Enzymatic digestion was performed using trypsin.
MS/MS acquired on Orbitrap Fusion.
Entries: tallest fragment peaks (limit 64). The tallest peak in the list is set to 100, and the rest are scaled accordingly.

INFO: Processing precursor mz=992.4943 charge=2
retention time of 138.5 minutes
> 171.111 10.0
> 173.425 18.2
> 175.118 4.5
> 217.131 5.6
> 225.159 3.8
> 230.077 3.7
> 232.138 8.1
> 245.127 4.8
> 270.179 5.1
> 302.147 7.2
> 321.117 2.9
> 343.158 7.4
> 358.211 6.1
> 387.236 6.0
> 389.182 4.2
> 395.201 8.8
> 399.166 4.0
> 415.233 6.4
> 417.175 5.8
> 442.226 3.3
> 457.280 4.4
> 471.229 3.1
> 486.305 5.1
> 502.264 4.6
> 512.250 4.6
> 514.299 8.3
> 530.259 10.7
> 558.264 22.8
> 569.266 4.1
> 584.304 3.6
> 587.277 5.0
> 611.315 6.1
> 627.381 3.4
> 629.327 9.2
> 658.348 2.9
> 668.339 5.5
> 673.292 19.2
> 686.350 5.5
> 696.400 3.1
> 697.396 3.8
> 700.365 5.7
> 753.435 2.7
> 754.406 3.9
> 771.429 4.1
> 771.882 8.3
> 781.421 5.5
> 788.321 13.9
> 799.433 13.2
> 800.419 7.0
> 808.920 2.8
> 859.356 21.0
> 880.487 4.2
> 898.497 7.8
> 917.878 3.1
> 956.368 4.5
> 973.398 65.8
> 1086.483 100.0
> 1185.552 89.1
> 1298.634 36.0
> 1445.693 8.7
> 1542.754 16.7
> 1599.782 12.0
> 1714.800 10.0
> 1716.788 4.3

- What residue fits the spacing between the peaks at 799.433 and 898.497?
  Here the gap is 99.064, a match for valine (V) with its residue mass of 99.068.

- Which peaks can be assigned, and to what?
    175.118 y1
  232.138 y2
  395.201 y3
  558.264 y4
  673.292 y5
  788.321 y6
  859.356 y7
  973.398 y8
  1086.483 y9
  1185.552 y10
  1298.634 y11
  1445.693 y12
  1542.754 y13
  771.882 y13++
  1599.782 y14
  1714.800 y15
  171.111 b2
  270.179 b3
  442.226 b5
  686.350 b7
  799.433 b8
  898.497 b9
  956.368 y8-NH3
  668.339 b7-H2O
  781.421 b8-H2O
  880.487 b9-H2O
  217.131 int(PF-CO)
  245.127 int(PF)
  302.147 int(GPF)
  358.211 int(PFL)
  415.233 int(GPFL)
  417.175 int(DGPF)
  457.280 int(PFLV)

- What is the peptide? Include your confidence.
  - GLVDGPFLVINADDYYGR | 99%

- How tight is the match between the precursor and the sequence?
  Taking 992.4942 as the calculated m/z, the error equals +0.1 ppm.

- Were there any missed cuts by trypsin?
  There are none.

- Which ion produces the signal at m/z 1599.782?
  m/z: 1599.782 | Ion: y14 | Description: the last 14 residues (GPFLVINADDYYGR), charge 1+